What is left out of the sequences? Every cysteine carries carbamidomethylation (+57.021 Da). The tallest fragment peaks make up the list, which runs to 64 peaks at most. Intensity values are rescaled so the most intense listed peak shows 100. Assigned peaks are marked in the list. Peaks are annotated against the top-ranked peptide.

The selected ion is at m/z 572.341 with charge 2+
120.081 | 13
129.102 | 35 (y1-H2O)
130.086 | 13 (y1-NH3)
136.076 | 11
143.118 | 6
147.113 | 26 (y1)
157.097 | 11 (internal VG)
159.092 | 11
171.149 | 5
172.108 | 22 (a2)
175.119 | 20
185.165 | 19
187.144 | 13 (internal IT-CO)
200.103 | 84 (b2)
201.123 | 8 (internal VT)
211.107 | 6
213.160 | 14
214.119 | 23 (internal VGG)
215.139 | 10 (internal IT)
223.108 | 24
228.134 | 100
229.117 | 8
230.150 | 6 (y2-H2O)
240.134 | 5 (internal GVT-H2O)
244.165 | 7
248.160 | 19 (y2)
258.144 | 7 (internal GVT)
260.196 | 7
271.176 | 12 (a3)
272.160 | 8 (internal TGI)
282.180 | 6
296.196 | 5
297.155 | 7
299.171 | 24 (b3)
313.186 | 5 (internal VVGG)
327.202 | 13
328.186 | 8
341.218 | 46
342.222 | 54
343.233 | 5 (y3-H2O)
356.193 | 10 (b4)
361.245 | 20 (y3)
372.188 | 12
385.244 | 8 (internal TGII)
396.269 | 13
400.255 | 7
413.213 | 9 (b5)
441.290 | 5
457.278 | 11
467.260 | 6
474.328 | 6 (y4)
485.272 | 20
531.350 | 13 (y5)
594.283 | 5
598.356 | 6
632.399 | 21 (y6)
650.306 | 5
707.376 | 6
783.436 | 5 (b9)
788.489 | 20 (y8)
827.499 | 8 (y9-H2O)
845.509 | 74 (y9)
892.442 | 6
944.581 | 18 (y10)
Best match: [+43.0058]-GVVGGVTGIITK
Match confidence: very strong
Other candidates: nothing close
Modified residues: carbamylation on the N-terminus
Elemental formula: C50H90N14O16
Theoretical neutral mass: 1142.6659 Da
Taxon: Homo sapiens

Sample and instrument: The sample under study is from Homo sapiens. Conditions of this sample: clinical group: histologically normal; time: adult; material: CD4+ T cells; extract: basic reversed-phase peptide fractionation; method: basic reversed-phase fractionation, LTQ Orbitrap Elite; fraction: 19. Digestion was done with trypsin. Fragmentation by HCD.